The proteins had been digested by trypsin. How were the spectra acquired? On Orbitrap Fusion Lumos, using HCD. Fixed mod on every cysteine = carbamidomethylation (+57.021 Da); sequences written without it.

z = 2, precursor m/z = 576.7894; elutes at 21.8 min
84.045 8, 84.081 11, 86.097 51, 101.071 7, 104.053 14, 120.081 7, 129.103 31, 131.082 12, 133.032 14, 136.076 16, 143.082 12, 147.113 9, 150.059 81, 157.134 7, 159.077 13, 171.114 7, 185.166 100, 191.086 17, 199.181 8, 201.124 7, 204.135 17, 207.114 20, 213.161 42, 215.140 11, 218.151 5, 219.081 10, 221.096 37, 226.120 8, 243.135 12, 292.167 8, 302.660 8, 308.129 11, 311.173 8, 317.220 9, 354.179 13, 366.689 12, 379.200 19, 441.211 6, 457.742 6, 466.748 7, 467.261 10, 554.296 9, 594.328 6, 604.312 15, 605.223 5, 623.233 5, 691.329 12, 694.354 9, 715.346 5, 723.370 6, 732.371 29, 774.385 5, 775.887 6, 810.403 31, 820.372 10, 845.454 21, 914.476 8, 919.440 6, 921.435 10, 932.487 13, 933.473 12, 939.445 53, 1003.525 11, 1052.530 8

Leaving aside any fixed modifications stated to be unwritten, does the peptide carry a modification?
Nope.

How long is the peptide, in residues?
Its length is 10 residues.

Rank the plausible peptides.
KYSPQQLSAM
Conf.: very high, 99%

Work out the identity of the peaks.
84.045 = imm Q-NH3 | 84.081 = imm K-NH3 | 86.097 = imm L/I | 101.071 = imm Q | 104.053 = imm M | 136.076 = imm Y | 150.059 = y1 | 221.096 = y2 | 292.167 = b2 | 302.660 = b5 2+ | 308.129 = y3 | 354.179 = int PQQ | 366.689 = b6 2+ | 379.200 = b3 | 441.211 = int SPQQ | 457.742 = b8-H2O 2+ | 466.748 = b8 2+ | 467.261 = int PQQL | 554.296 = int PQQLS | 604.312 = b5 | 715.346 = b6-NH3 | 732.371 = b6 | 774.385 = y7 | 845.454 = b7 | 914.476 = b8-H2O | 932.487 = b8 | 1003.525 = b9

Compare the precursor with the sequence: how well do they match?
Theoretical m/z = 576.7895, thus error = -0.2 ppm.

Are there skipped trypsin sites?
1 altogether: after K1.

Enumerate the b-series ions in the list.
b2, b3, b5, b6, b7, b8 and b9.